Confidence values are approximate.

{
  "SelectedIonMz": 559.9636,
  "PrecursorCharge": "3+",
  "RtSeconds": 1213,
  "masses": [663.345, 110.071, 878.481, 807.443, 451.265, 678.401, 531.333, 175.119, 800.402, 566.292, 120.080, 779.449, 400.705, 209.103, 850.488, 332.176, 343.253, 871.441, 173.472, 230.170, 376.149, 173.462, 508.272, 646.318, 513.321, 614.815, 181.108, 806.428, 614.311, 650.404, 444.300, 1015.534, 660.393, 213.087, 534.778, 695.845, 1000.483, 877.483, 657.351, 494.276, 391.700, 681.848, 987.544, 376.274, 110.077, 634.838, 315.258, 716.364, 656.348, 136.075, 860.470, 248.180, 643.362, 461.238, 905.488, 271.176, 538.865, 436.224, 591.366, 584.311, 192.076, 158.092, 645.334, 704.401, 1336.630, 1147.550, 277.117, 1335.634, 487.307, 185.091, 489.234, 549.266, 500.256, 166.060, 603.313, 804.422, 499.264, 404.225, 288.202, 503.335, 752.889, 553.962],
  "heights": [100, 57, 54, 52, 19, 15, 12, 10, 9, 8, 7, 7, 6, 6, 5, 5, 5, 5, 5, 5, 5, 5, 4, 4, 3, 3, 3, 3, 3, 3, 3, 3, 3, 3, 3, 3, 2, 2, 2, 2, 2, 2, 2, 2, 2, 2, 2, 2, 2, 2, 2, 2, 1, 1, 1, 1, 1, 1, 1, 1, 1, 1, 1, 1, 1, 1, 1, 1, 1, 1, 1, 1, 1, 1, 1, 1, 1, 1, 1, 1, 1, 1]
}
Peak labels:
y1: 175.119
y2: 288.202
y3: 451.265
y4: 566.292
y5: 663.345
y5^2: 332.176
y6: 800.402
y6^2: 400.705
y7: 871.441
y7^2: 436.224
y8: 1000.483
y9: 1147.550
y11: 1335.634
b1: 343.253
b2: 444.300
b3: 531.333
b4: 678.401
b5: 807.443
b6: 878.481
b7: 1015.534
b7^2: 508.272
b9^2: 614.311
b10^2: 695.845
y1-17: 158.092
y2-17: 271.176
y4-17: 549.266
y5-18: 645.334
y5-17: 646.318
y6-18^2: 391.700
b3-18: 513.321
b4-18: 660.393
b6-18: 860.470
b7-18^2: 499.264
a1: 315.258
a3: 503.335
a4: 650.404
a5: 779.449
a6: 850.488
a7: 987.544
prec-18^3: 553.962
int. AH-28: 181.108
int. PD-28: 185.091
int. AH: 209.103
int. PD: 213.087
int. FE: 277.117
int. PDY: 376.149
int. PDYI: 489.234
H immonium: 110.071
F immonium: 120.080
Y immonium: 136.075
tag ion: 230.170
b9^2 13C: 614.815
y11 13C: 1336.630
Suggested sequence: (+229.16)-ITSFEAHPDYIR (0.99)
Mods: a TMT 6/10/11-plex tag on the N-terminus | Formula: C74[13C]4H117N18[15N]O22 | Monoisotopic mass: 1676.8725 Da | Precursor error: -2.1 ppm | Stretches of unproven order: none

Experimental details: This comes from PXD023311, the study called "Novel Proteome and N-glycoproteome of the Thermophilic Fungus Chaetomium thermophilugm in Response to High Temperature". Organism: Thermochaetoides thermophila. Recorded for this sample: strain: CGMCC 3.17990; material: mycelium; medium: CCM medium; time: 3 days growth; temperature: 30, 50 and 55 °C mixed in one TMT set; fraction: 1. Cleaved with trypsin. Mass spectrometer Q Exactive Plus, fragmentation HCD.